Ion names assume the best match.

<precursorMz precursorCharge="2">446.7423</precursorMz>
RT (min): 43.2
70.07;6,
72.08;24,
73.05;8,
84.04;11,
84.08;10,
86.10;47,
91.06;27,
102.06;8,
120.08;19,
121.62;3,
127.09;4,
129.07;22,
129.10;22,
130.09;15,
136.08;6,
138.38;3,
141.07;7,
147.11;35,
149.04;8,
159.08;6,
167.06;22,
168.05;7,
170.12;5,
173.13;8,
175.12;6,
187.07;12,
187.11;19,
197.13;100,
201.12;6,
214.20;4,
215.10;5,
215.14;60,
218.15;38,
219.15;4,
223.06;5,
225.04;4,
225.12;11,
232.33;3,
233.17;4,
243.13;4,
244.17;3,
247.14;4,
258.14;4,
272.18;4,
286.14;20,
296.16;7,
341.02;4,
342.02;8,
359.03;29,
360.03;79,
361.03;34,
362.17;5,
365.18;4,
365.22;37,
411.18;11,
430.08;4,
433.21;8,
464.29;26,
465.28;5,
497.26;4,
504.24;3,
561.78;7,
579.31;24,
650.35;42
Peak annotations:
m/z 215.14: a2
m/z 86.10: L/I immonium
m/z 650.35: y6
m/z 218.15: y2
m/z 365.22: y3
m/z 147.11: y1
m/z 464.29: y4
m/z 72.08: V immonium
m/z 579.31: y5
m/z 129.10: y1-18
m/z 286.14: internal-ADV
m/z 187.11: internal-DV-28
m/z 120.08: F immonium
m/z 130.09: y1-17
m/z 187.07: internal-AD
m/z 225.12: b2-18
m/z 411.18: b4-18
m/z 84.04: E-18 immonium
m/z 84.08: K-17 immonium
m/z 102.06: a1
m/z 433.21: internal-ADVF
m/z 296.16: b3-18
m/z 159.08: internal-AD-28
m/z 201.12: y2-17
m/z 215.10: internal-DV
m/z 362.17: internal-DVF
m/z 247.14: internal-VF
m/z 219.15: internal-VF-28
m/z 243.13: b2
Assignment: EIADVFAK, very high
Mods: none | Monoisotopic mass: 891.4702 Da | Explained intensity: 54% | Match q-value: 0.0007 | Protein's organism: Aspergillus brasiliensis | Measured neutral mass: 891.470 Da

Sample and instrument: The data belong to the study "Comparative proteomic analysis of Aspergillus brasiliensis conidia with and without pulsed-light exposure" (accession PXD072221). The analysed material came from Aspergillus brasiliensis CBS 101740. Experimental condition: strain: CBS 101740; material: conidia; treatment: pulsed light; dose: 1.24 J/cm2. Enzymatic digestion was performed using trypsin. Spectra from Q Exactive HF.